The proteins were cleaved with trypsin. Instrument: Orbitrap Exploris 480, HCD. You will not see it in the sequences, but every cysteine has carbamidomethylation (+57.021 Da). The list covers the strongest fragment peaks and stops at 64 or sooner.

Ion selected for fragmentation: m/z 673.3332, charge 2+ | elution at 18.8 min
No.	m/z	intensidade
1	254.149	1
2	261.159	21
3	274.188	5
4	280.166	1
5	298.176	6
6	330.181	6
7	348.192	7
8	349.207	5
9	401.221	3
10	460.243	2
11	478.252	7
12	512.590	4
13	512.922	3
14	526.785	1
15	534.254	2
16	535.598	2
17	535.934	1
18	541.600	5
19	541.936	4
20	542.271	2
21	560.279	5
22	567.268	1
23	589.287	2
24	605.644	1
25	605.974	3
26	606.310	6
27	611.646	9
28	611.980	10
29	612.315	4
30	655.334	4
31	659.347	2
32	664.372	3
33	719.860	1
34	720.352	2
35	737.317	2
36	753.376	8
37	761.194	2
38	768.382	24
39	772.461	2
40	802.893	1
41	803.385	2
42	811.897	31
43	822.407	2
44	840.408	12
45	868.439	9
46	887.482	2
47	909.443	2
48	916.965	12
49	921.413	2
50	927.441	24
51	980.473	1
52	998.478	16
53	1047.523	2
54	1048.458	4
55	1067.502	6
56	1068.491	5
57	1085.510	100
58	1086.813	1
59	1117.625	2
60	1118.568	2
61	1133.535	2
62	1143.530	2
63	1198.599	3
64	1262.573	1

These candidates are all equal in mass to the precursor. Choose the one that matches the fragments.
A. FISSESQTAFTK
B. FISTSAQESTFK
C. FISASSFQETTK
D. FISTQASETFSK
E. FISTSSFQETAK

It's C: FISASSFQETTK. b and y ions matched in the spectrum: 5 for A, 5 for B, 11 for C, 5 for D and 5 for E.

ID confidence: 0.99
Ions assigned: 349.207 y3; 478.252 y4; 606.310 y5; 753.376 y6; 840.408 y7; 927.441 y8; 998.478 y9; 1085.510 y10; 1198.599 y11; 261.159 b2; 348.192 b3; 460.243 y4-H2O; 589.287 y5-NH3; 822.407 y7-H2O; 980.473 y9-H2O; 1067.502 y10-H2O; 1068.491 y10-NH3; 534.254 y10-H2O^2; 330.181 b3-H2O; 401.221 b4-H2O